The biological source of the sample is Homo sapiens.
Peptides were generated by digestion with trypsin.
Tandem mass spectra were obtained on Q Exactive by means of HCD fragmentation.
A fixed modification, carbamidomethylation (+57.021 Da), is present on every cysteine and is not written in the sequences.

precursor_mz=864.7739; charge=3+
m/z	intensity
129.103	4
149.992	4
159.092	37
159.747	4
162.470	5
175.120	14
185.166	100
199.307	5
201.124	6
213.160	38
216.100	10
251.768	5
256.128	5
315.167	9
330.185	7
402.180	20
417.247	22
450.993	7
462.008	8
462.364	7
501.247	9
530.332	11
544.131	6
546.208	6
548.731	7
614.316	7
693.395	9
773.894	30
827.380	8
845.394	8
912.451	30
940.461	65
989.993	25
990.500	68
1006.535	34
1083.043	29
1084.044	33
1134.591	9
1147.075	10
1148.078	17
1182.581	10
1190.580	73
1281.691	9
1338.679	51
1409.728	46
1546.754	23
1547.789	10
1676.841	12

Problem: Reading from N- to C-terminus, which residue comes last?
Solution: Arginine, symbol R.

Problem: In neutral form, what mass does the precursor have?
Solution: (m/z − 1.00728) × 3 = 2591.300 Da.

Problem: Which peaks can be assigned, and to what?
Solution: 175.12 is y1 +R, 417.25 is y3 +LE, 530.33 is y4 +I, 693.40 is y5 +Y, 1006.54 is y8 +GQQ, 1134.59 is y9 +Q, 1338.68 is y11 +GF, 1409.73 is y12 +A, 773.89 is y13^2 +H, 940.46 is y16^2 +GFE, 989.99 is y17^2 +V, 1083.04 is y18^2 +W, 1147.08 is y20^2 +GA, 1190.58 is y21^2 +S, 213.16 is b2 +VL, 185.17 is a2, 201.12 is internal-LS, 216.10 is internal-SGA, 402.18 is internal-SGAW, 159.09 is imm(W)

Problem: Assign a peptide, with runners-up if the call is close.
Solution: VLSGAWVGFEHAGFQGQQYILER - 0.99

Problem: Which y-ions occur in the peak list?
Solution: y1, y3, y4, y5, y8, y9, y11, y12, y13, y16, y17, y18, y20 and y21.